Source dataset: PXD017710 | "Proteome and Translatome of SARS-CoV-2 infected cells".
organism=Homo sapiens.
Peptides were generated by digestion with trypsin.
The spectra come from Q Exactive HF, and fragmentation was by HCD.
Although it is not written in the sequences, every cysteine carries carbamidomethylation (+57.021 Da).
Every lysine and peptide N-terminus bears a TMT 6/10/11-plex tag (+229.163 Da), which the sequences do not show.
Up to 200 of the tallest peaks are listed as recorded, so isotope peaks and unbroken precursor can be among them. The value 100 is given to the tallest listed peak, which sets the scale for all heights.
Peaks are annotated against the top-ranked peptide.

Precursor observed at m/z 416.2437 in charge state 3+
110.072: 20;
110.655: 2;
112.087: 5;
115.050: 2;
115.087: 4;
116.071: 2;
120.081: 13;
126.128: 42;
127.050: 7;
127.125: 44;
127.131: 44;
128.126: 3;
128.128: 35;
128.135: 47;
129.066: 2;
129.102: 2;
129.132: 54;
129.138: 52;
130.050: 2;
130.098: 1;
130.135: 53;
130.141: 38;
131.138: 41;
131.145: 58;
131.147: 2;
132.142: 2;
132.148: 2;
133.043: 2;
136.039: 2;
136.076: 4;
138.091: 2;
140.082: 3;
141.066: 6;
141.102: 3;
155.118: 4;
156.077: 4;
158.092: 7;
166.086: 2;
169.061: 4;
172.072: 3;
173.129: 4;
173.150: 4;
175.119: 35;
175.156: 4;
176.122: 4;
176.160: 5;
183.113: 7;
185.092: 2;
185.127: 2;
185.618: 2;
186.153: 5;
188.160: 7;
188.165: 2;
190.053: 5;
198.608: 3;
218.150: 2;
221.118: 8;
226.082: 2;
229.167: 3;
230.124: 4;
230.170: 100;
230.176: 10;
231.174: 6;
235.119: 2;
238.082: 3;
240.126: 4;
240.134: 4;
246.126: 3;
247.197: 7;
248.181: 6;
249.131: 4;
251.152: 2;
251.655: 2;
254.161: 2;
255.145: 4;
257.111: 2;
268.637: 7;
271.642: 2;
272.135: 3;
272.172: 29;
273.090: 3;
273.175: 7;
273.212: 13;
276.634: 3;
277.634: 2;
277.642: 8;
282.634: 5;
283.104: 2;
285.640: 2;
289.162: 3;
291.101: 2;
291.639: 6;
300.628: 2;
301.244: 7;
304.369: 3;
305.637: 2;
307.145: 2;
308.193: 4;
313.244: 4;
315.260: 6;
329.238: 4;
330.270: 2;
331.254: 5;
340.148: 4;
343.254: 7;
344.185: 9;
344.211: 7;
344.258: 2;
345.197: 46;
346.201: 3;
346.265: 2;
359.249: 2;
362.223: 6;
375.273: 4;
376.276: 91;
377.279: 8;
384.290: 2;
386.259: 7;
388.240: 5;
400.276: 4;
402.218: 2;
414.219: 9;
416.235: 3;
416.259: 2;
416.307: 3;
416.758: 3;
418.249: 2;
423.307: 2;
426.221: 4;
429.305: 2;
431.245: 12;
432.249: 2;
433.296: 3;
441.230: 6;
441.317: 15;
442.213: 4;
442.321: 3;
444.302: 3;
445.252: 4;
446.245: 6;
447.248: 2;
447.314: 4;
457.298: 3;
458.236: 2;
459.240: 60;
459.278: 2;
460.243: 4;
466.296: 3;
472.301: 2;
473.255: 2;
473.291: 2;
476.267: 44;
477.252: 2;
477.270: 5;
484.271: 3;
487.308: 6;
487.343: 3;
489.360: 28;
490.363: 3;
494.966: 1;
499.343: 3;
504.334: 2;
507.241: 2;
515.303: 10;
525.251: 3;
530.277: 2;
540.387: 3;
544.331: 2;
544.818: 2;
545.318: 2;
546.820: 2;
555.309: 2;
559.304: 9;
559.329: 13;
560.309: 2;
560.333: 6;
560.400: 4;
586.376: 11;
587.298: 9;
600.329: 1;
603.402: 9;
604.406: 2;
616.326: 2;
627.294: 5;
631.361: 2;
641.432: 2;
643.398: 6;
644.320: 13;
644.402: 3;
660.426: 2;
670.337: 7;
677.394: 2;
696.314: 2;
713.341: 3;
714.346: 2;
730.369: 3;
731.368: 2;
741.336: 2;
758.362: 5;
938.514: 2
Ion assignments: reporter ion = 126.128 | reporter ion = 127.125 | reporter ion = 127.131 | reporter ion = 128.126 | reporter ion = 128.128 | reporter ion = 128.135 | reporter ion = 129.132 | reporter ion = 129.138 | reporter ion = 130.135 | reporter ion = 130.141 | reporter ion = 131.138 | reporter ion = 131.145 | reporter ion = 131.147 | reporter ion iso1 = 132.142 | reporter ion iso1 = 132.148 | whole tag = 230.170 | whole tag iso1 = 231.174 | b1 = 345.197 | b1 iso1 = 346.201 | y1-17 = 359.249 | y1 = 376.276 | y1 iso1 = 377.279 | a2 = 431.245 | a2 iso1 = 432.249 | b2-18 = 441.230 | b2-17 = 442.213 | b2 = 459.240 | b2 iso1 = 460.243 | y2 = 489.360 | y2 iso1 = 490.363 | a3 = 559.304 | a3 iso1 = 560.309 | y3-17 = 586.376 | b3 = 587.298 | y3 = 603.402 | y3 iso1 = 604.406 | a4 = 616.326 | b4-17 = 627.294 | y4-17 = 643.398 | b4 = 644.320 | y4-17 iso1 = 644.402 | y4 = 660.426 | a5 = 730.369 | a5 iso1 = 731.368 | b5-17 = 741.336 | b5 = 758.362
Potential peptides: {"DNQGNLK": 0.99}
Chemical formula: C47[13C]8H93N13[15N]2O17; Monoisotopic mass: 1245.7083 Da; Precursor mass error: +0.8 ppm; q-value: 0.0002; From protein: 17S U2 SnRNP complex component HTATSF1 (HTATSF1, O43719); Residues: 175-181; Protein's organism: Homo sapiens; Order not fixed by the main ion series: none